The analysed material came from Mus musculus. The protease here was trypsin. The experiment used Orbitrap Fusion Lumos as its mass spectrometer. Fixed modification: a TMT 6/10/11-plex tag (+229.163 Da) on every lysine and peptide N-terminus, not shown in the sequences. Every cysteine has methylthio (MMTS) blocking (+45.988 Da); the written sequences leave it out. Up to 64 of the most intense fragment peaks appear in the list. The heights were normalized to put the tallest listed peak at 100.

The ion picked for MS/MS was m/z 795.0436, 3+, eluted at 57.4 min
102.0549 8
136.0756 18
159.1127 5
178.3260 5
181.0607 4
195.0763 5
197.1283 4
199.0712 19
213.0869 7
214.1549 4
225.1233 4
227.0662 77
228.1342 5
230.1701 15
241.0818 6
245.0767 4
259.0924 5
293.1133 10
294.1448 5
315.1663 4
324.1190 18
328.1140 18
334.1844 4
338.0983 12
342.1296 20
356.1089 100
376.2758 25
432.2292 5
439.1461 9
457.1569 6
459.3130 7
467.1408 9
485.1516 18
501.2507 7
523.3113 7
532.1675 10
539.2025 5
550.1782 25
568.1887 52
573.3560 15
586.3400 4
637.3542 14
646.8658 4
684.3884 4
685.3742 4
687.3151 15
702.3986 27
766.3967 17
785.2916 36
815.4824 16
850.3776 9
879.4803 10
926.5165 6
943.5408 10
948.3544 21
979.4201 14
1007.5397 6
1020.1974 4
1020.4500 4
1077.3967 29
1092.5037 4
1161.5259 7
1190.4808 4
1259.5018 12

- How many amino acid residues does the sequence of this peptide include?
  Number of residues: 16.

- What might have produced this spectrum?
  SDS[+79.9663]GEYELSVQIENM[+15.9949]K, almost certain, 98%

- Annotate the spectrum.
  376.2758 y1, 523.3113 y2, 637.3542 y3, 766.3967 y4, 879.4803 y5, 1007.5397 y6, 432.2292 b2, 785.2916 b5, 948.3544 b6, 1077.3967 b7, 1190.4808 b8, 459.3130 y2-CH4SO, 573.3560 y3-CH4SO, 702.3986 y4-CH4SO, 815.4824 y5-CH4SO, 943.5408 y6-CH4SO, 501.2507 b3-H3PO4, 687.3151 b5-H3PO4, 850.3776 b6-H3PO4, 979.4201 b7-H3PO4, 1092.5037 b8-H3PO4, 1259.5018 b9-H2O, 315.1663 internal SVQ, 102.0549 immonium E, 136.0756 immonium Y, 230.1701 cleaved tag

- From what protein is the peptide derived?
  Myosin-binding protein C, fast-type (Mybpc2, Q5XKE0), residues 900 to 915.

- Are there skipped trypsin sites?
  No missed cleavages.